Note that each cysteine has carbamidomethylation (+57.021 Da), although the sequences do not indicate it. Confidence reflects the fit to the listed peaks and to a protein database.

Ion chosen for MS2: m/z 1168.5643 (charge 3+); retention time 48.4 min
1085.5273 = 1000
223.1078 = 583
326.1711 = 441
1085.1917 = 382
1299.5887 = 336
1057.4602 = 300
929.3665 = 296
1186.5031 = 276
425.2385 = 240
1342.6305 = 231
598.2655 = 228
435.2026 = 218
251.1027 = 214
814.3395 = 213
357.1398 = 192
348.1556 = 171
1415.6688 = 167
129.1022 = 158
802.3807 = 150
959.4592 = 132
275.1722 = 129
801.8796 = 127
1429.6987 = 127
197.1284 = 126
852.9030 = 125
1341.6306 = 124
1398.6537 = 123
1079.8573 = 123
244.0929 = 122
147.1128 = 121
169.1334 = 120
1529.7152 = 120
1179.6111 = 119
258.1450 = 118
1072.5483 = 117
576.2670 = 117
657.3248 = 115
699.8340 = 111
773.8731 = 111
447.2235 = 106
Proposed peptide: SYPVEVFHLEDIIEETGFVLEKDSEYCQK
Est. probability: 99%
PTMs: only the fixed ones
Formula: C158H235N35O53S
Monoisotopic mass: 3502.6490 Da
Error: +6.3 ppm
Intensity explained: 84%
Protein's organism: Homo sapiens
Precursor neutral mass: 3502.671 Da
Peak labels: 129.1022 y1-H2O | 147.1128 y1 | 169.1334 internal PV-CO | 197.1284 internal PV | 223.1078 a2 | 251.1027 b2 | 258.1450 y2-NH3 | 275.1722 y2 | 326.1711 internal PVE | 348.1556 b3 | 425.2385 internal PVEV | 435.2026 y3 | 447.2235 b4 | 576.2670 b5 | 598.2655 y4 | 657.3248 b6-H2O | 699.8340 y11++ | 801.8796 y13++ | 802.3807 y13++ M+1 | 814.3395 y6 | 929.3665 y7 | 959.4592 b8 | 1057.4602 y8 | 1072.5483 b9 | 1085.1917 y27+++ | 1085.5273 y18-H2O++ | 1186.5031 y9 | 1299.5887 y10 | 1341.6306 y22++ | 1398.6537 y11 | 1429.6987 b12

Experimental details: The sample comes from Homo sapiens. Digestion was done with trypsin. The fragments were produced by HCD.